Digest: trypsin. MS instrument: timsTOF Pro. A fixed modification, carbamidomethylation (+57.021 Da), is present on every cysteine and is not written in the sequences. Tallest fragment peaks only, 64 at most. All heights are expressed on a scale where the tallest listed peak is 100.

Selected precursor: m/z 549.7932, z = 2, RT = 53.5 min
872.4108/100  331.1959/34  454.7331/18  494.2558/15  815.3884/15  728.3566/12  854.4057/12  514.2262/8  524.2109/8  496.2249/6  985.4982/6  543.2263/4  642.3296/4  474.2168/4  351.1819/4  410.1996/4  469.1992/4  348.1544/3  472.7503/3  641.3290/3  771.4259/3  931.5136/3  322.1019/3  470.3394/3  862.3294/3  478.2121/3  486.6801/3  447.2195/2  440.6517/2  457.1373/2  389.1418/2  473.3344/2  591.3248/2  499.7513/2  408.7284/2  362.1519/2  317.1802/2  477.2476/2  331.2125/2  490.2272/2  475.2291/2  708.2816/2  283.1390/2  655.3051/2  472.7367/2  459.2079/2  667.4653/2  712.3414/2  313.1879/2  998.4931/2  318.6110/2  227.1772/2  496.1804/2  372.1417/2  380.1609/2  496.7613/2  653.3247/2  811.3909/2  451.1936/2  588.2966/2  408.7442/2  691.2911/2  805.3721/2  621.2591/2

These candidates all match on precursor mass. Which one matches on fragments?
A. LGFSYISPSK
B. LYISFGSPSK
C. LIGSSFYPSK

Answer C: LIGSSFYPSK. Matching the b and y ions to the spectrum gives 2 for A, 2 for B and 8 for C.

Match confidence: 99%
Peaks accounted for:
  227.18 b(2)
  313.19 y(3)-H2O
  331.20 y(3)
  348.15 int YPS
  494.26 y(4)
  641.33 y(5)
  728.36 y(6)
  815.39 y(7)
  854.41 y(8)-H2O
  872.41 y(8)
  985.50 y(9)